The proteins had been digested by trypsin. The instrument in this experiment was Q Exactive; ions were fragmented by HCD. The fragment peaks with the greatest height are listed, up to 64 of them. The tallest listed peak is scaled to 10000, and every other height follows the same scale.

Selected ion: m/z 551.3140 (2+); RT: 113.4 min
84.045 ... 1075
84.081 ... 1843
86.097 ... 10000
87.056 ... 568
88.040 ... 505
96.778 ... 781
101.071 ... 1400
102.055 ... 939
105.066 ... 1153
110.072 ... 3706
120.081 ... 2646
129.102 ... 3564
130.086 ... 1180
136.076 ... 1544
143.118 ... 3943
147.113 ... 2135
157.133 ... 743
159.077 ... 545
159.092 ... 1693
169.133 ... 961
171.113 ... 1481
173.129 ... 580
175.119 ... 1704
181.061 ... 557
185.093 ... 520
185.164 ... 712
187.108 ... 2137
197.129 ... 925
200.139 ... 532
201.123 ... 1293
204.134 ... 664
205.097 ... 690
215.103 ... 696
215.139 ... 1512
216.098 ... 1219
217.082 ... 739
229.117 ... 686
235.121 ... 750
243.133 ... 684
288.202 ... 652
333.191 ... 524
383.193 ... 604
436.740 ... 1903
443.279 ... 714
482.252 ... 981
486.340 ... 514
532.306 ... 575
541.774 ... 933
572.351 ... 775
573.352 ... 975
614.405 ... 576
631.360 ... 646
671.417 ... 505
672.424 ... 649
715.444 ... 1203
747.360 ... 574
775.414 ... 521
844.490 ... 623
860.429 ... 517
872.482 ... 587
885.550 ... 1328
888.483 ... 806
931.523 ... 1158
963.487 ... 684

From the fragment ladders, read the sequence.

For the precursor at m/z 551.3140 in charge state 2+, the neutral mass is 1100.613 Da.

Beginning at water plus a proton (19.018), read the y ions from the C-terminus:
y1 175.119: +156.101 = R
y2 288.202: +113.083 = L/I
y4 486.340: +198.138 = tentatively V + V
y5 614.405: +128.065 = Q
y6 715.444: +101.039 = T
y7 844.490: +129.046 = E
y8 931.523: +87.033 = S
Last y ion to whole peptide (MH+): 170.10 = maybe A + V, or G + L/I; order not shown

Together the steps give [170.10]SETQ[198.138]LR, with each open stretch written as its mass. L = Leu or Ile.

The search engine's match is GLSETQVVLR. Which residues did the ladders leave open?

Gap 170.10 -> GL (170.106)
Gap 198.138 -> VV (198.137)
Total: 1100.619 Da calculated, 1100.613 Da from the precursor.

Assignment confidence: 90%
Peak annotations:
mz,ion
84.045,imm. E-H2O
86.097,imm. L/I
101.071,imm. Q
102.055,imm. E
143.118,a2+
171.113,b2+
175.119,y1+
288.202,y2+
486.340,y4+
614.405,y5+
715.444,y6+
844.490,y7+
931.523,y8+